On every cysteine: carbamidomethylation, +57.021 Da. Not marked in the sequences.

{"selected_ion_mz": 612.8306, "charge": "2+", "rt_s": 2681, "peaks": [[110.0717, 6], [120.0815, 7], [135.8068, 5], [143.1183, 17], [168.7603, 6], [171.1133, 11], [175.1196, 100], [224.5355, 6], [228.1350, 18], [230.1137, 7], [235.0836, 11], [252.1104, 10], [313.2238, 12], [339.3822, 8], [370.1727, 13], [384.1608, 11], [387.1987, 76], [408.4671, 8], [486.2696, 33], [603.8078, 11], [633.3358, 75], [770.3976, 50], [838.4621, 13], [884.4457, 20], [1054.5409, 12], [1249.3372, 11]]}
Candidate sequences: {"GLGLNHFVPDR": 0.99}
PTMs: none
Calculated mass: 1223.6411 Da
Precursor error: +4.5 ppm
Share of listed intensity explained: 83%
Bond coverage: 8 of 10
Source protein: Retinoid isomerohydrolase (RPE65, Q16518)
Protein positions: 436-446
Organism: Homo sapiens
Order not fixed by the main ion series: G1-L2, P9-D10
Peak identities: 110.0717 (H immonium), 120.0815 (F immonium), 143.1183 (a(2)), 171.1133 (b(2)), 175.1196 (y(1)), 228.1350 (b(3)), 252.1104 (internal NH), 370.1727 (y(3)-NH3), 387.1987 (y(3)), 486.2696 (y(4)), 633.3358 (y(5)), 770.3976 (y(6)), 838.4621 (b(8)), 884.4457 (y(7)), 1054.5409 (y(9))

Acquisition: The origin of the sample is Homo sapiens. Ions fragmented via HCD.